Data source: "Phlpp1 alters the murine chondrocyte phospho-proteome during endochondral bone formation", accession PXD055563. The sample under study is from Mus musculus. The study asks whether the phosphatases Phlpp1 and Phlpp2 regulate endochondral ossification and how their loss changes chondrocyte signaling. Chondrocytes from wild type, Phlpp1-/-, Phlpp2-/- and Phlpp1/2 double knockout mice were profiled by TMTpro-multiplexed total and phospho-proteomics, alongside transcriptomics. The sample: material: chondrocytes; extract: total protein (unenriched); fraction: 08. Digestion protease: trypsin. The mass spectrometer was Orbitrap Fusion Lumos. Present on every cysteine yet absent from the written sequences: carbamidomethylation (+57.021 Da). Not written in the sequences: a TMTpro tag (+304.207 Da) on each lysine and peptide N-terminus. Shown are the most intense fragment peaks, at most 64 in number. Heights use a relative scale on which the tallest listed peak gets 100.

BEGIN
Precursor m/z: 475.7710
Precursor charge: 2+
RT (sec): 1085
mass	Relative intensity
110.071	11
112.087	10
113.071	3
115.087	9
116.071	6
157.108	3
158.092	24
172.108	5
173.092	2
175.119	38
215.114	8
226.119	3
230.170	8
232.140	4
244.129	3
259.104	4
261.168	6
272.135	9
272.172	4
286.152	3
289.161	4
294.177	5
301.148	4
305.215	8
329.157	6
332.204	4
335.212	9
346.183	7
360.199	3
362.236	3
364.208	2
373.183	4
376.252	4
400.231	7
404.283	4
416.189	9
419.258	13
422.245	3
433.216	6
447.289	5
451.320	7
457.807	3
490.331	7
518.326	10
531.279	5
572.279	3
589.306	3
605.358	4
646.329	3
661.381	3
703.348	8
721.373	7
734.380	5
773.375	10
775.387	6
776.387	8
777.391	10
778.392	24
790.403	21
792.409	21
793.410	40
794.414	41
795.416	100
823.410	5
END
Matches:
* GGVSGGGR [0.99]
Modified residues: only the fixed ones; Precursor error: +0.9 ppm; Explained intensity: 31%; Cleavages seen: 7 of 7; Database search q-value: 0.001; From protein: Angiomotin-like protein 2 (Amotl2, Q8K371); Taxon: Mus musculus; Neutral mass: 949.527 Da
Assignments:
y1	175.12
y1-NH3	158.09
b2	419.26
imm R-NH3	112.09
b3	518.33
y3-NH3	272.14
y5-NH3	416.19
y2-NH3	215.11
cleaved tag	305.22
a3	490.33
y4	346.18
y5	433.22
y4-NH3	329.16
y3	289.16
int(GVSG)	301.15
y2	232.14
b4	605.36
int(SGGG)	259.10
y7	589.31
b1	362.24
y7-H2O++	286.15
int(GVS)	244.13
int(GVS-H2O)	226.12
y1-H2O	157.11
y7-NH3	572.28